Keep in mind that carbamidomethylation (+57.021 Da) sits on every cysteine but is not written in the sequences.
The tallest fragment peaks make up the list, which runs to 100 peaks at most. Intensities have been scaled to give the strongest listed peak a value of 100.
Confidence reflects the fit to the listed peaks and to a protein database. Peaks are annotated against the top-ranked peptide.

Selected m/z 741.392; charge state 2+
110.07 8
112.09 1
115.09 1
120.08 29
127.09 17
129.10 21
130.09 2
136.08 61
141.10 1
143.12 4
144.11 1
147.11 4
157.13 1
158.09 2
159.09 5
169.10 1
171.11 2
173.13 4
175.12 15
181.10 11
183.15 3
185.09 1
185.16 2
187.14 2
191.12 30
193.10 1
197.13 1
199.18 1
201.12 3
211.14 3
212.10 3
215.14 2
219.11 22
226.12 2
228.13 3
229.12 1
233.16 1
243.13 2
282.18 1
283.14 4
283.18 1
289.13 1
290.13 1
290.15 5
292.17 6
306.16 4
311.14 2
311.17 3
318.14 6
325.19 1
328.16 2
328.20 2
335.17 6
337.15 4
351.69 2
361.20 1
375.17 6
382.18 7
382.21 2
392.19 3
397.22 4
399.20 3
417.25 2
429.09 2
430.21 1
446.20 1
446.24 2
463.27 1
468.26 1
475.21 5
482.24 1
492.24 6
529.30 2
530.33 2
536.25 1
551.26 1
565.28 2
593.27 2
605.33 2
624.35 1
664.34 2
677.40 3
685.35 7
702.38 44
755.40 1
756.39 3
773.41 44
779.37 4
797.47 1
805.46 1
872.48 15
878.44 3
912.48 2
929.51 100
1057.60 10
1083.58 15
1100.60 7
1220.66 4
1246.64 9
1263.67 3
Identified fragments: 175.12 -> y1 +R; 306.16 -> y2 +M; 492.24 -> y3 +W; 605.33 -> y4 +L; 702.38 -> y5 +P; 773.41 -> y6 +A; 872.48 -> y7 +V; 929.51 -> y8 +G; 1100.60 -> y9 +K[+43.0058]; 1263.67 -> y10 +Y; 219.11 -> b2 +AF; 382.18 -> b3 +Y; 158.09 -> y1-NH3; 289.13 -> y2-NH3; 475.21 -> y3-NH3; 685.35 -> y5-NH3; 756.39 -> y6-NH3; 912.48 -> y8-NH3; 1083.58 -> y9-NH3; 1246.64 -> y10-NH3; 536.25 -> b4-NH3; 593.27 -> b5-NH3; 191.12 -> a2; 141.10 -> int. AP-CO; 143.12 -> int. VA-CO; 169.10 -> int. AP; 171.11 -> int. VA; 183.15 -> int. PL-CO; 211.14 -> int. PL; 228.13 -> int. GVA; 282.18 -> int. APL; 283.14 -> int. FY-CO; 311.14 -> int. FY; 325.19 -> int. GVAP; 328.20 -> int. K[+43.0058]GV; 335.17 -> int. YK[+43.0058]; 392.19 -> int. YK[+43.0058]G; 397.22 -> int. PLW; 468.26 -> int. APLW; 482.24 -> int. FYK[+43.0058]; 112.09 -> immonium R-NH3; 120.08 -> immonium F; 136.08 -> immonium Y; 159.09 -> immonium W
Peptide matches:
  AFYK[+43.0058]GVAPLWMR [0.95]
  [+43.0058]-AFYKGVAPLWMR [0.05]
Modifications: carbamylation on K4; Calculated mass: 1480.7649 Da; Matched intensity: 73%; Cleavages seen: 10 of 11; Protein match: Solute carrier family 25 member 3 (SLC25A3, Q00325); Protein positions: 215-226; Observed mass: 1480.769 Da; Residues the ladder does not order: A1-F2

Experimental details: Sampled organism(s): Homo sapiens. Conditions of this sample: clinical group: histologically normal; time: adult; material: adrenal gland; extract: SDS-PAGE gel protein fractionation; method: gel fractionation, LTQ Orbitrap Velos; fraction: 15. Digestion enzyme: trypsin. The fragmentation method was HCD.